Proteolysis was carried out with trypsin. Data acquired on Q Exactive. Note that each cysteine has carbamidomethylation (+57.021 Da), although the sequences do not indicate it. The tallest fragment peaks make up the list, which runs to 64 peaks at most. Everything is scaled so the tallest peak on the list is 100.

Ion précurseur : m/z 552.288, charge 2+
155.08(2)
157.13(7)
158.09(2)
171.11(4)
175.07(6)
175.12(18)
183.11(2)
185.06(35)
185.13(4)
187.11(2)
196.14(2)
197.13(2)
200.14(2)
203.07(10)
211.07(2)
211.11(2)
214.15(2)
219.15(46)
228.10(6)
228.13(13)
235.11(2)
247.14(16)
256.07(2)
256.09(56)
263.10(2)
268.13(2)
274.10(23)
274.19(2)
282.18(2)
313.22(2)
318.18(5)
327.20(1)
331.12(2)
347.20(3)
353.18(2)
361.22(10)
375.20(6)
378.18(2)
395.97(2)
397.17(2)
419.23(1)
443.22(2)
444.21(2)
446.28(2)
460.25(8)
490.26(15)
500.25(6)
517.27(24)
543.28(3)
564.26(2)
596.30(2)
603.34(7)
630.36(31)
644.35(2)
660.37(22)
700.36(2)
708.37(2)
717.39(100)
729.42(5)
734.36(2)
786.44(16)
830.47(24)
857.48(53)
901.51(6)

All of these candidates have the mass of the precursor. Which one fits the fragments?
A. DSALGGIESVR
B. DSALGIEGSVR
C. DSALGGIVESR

A fits best.

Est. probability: 99%
Identified fragments: y1 +R 175.12 | y2 +V 274.19 | y3 +S 361.22 | y4 +E 490.26 | y5 +I 603.34 | y6 +G 660.37 | y7 +G 717.39 | y8 +L 830.47 | y9 +A 901.51 | b2 +DS 203.07 | b3 +A 274.10 | b5 +LG 444.21 | y1-17 158.09 | y7-17 700.36 | b2-18 185.06 | b3-18 256.09 | b7-18 596.30 | a2 175.07 | p-18(2+) 543.28 | int. AL-28 157.13 | int. LG 171.11 | int. AL 185.13 | int. SV 187.11 | int. LGG 228.13
Likely co-fragmented peptide: FVAGVLGPTSR [z=2] - b2 247.14 | b3 318.18 | b4 375.20 | y4 460.25 | y5 517.27 | y6 630.36 | y7 729.42 | y8 786.44 | y9 857.48